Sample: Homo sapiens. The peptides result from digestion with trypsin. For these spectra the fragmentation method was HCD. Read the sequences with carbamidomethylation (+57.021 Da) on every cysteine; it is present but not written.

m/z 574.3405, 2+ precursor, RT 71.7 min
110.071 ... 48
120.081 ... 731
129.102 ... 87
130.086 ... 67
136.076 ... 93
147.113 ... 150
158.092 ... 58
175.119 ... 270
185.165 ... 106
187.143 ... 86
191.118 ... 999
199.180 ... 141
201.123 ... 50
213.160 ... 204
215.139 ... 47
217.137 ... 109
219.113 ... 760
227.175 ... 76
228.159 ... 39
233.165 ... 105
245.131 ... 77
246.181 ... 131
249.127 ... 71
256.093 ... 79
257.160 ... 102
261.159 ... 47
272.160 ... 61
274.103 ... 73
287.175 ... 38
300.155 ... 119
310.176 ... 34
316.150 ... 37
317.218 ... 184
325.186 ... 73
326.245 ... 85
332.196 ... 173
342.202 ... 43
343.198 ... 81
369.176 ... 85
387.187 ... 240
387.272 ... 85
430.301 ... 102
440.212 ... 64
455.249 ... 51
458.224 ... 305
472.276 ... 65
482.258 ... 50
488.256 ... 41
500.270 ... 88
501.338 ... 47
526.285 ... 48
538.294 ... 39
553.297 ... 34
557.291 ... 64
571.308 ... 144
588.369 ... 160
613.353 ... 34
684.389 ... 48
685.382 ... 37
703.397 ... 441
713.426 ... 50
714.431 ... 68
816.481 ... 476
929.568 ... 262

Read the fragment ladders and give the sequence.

Precursor m/z 574.3405, charge 2+, neutral mass 1146.666 Da.

y series, C-terminal end first, starting from the mass of water plus a proton (19.018):
y1 147.113: +128.095 = K
y2 246.181: +99.068 = V
y3 317.218: +71.037 = A
y4 430.301: +113.083 = L/I
y5 501.338: +71.037 = A
y6 588.369: +87.031 = S
y7 703.397: +115.028 = D
y8 816.481: +113.084 = L/I
y9 929.568: +113.087 = L/I
Last y -> MH+ (whole peptide): 218.11 = maybe A + F; order not shown

Take a proton (1.007) as the start and read the b series from the N-terminus:
b2 219.113: +218.106 = maybe A + F; order not shown
b3 332.196: +113.083 = L/I

Combined: [gap 218.106]LLDSALAVK. These steps give only the mass of each gap. L stands for leucine or isoleucine, which have the same mass.

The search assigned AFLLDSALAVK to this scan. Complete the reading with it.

218.106 = AF (calculated 218.106)
Total: 1146.665 Da calculated, 1146.666 Da from the precursor.

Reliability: 0.99
What each peak is: 120.081 (immonium F); 129.102 (y1-H2O); 130.086 (y1-NH3); 147.113 (y1); 191.118 (a2); 199.180 (LL-CO internal); 219.113 (b2); 227.175 (LL internal); 233.165 (FL-CO internal); 246.181 (y2); 256.093 (DSA-H2O internal); 261.159 (FL internal); 272.160 (SAL internal); 274.103 (DSA internal); 316.150 (LDS internal); 317.218 (y3); 332.196 (b3); 342.202 (LLD internal); 343.198 (y7-H2O(2+)); 387.187 (LDSA internal); 430.301 (y4); 501.338 (y5); 588.369 (y6); 685.382 (y7-H2O); 703.397 (y7); 816.481 (y8); 929.568 (y9)